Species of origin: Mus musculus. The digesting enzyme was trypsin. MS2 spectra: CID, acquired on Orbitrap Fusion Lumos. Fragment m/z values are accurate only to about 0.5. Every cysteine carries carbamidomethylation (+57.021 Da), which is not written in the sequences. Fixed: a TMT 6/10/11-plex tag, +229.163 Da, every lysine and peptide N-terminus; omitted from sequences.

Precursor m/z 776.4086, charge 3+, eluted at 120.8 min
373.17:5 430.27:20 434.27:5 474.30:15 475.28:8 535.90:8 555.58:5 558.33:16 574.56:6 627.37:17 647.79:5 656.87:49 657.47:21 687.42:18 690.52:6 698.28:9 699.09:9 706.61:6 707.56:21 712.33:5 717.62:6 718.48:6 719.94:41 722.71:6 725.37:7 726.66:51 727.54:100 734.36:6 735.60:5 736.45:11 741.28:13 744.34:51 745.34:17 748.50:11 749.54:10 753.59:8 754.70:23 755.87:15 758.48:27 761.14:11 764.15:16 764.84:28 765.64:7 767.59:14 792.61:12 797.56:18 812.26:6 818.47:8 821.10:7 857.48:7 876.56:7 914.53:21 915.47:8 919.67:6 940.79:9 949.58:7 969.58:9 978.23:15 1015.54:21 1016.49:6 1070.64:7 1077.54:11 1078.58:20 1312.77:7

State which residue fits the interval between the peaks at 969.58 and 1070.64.
Measured gap 101.06 versus residue mass 101.05: a match to threonine (T).

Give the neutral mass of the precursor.
First m/z − 1.00728, then × 3: 2326.204 Da.

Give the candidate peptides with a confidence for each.
NVALVAGDTGNATGLGEQGPTR, 0.99

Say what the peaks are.
373.17 -> y3, 430.27 -> y4, 558.33 -> y5, 687.42 -> y6, 744.34 -> y7, 857.48 -> y8, 914.53 -> y9, 1015.54 -> y10, 627.37 -> b4, 797.56 -> b6, 969.58 -> b8, 1070.64 -> b9, 1312.77 -> b12, 656.87 -> b12^2+, 707.56 -> b13^2+, 821.10 -> b16^2+, 949.58 -> b18^2+, 978.23 -> b19^2+, 1077.54 -> b21^2+, 876.56 -> b17-18^2+, 726.66 -> b5 or b14-18^2+, 792.61 -> b15^2+ or y17-18^2+, 745.34 -> y7 M+1, 915.47 -> y9 M+1, 1016.49 -> y10 M+1

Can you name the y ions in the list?
y3, y4, y5, y6, y7, y8, y9 and y10.

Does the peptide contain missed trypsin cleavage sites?
No, none.

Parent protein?
Extracellular matrix protein 1 (Ecm1, Q61508), residues 525 to 546; number of other genes with the same peptide: 2.

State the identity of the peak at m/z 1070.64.
The signal at m/z 1070.64 corresponds to b9, namely the first 9 residues (NVALVAGDT), charge 1+.